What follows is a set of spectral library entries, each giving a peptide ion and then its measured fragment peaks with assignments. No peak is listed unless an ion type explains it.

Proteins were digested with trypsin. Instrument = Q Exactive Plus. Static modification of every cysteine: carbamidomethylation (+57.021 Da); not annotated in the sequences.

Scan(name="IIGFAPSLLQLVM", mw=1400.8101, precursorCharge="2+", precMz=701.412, peak_list=[(150.058,53,"y1+"),(199.180,100,"a2+"),(227.175,93,"b2+"),(249.126,44,"y2+"),(539.315,56,"internal PSLLQ"),(799.463,84,"b8+"),(912.552,32,"b9+"),(1040.610,93,"b10+"),(1153.687,35,"b11+")])
Certainty: very strong